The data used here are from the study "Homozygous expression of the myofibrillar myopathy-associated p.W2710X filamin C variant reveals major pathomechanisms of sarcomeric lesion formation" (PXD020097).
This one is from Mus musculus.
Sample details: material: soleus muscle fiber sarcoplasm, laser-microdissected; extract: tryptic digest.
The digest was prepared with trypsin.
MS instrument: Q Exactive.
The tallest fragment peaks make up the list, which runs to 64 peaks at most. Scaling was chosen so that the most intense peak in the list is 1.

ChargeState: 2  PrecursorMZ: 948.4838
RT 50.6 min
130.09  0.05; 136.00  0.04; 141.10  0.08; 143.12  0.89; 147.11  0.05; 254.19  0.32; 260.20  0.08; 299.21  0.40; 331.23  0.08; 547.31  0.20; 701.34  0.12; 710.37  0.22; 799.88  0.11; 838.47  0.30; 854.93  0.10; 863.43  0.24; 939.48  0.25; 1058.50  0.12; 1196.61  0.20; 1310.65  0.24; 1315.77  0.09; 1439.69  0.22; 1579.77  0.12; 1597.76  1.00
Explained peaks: y(14) at 1597.76 | a(1) at 143.12 | b(2) at 299.21 | y(7) at 838.47 | prec-H2O²⁺ at 939.48 | y(15)²⁺ at 863.43 | y(11) at 1310.65 | y(6) at 710.37 | y(12) at 1439.69 | y(5) at 547.31 | b(9) at 1058.50 | b(6) at 701.34 | y(15)-NH3²⁺ at 854.93 | y(2) at 260.20 | y(3) at 331.23 | y(1) at 147.11 | y(1)-NH3 at 130.09
Top hit: (cam)-LKGTEDELDKYSEALK
Estimated probability: 85%
Explained intensity: 83% | Order not fixed by the main ion series: G3-T4, E7-D9, S12-E13